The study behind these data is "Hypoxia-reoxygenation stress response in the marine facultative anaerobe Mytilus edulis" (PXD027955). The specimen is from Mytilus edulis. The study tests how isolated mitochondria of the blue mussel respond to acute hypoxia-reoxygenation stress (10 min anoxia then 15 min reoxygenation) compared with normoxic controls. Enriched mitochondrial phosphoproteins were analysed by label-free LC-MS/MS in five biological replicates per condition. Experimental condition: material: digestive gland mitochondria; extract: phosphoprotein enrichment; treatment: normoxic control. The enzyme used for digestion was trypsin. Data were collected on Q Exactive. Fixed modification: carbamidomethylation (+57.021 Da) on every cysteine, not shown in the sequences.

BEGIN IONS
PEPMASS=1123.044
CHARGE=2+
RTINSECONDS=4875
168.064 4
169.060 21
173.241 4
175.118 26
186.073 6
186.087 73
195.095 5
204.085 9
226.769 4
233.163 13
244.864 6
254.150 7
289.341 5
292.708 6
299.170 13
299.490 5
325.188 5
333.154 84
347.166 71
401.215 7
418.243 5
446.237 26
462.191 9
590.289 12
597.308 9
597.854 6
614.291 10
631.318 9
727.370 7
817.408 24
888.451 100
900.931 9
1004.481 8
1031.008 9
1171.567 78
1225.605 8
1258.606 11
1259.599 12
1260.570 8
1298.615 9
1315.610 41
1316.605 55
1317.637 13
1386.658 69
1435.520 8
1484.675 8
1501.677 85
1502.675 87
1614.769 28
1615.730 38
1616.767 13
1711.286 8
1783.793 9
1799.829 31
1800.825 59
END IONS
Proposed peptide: GQFIGQIDAGSPADAGGLKDGDR
Estimated confidence: 99%
Other contenders: -
Explained intensity: 81%
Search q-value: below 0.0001
Neutral mass: 2244.073 Da
Labelled peaks:
- y1, 175.118
- y3, 347.166
- y4, 462.191
- y5, 590.289
- y8, 817.408
- y9, 888.451
- y13, 1258.606
- y14, 1315.610
- y15, 1386.658
- y16, 1501.677
- y17, 1614.769
- y19, 1799.829
- b2, 186.087
- b3, 333.154
- b4, 446.237
- b6, 631.318
- b12, 1171.567
- y16-NH3, 1484.675
- b2-NH3, 169.060
- b6-NH3, 614.291
- b7-NH3, 727.370
- a4, 418.243
- internal IGQ, 299.170
- y13 M+1, 1259.599
- y14 M+1, 1316.605
- y16 M+1, 1502.675
- y19 M+1, 1800.825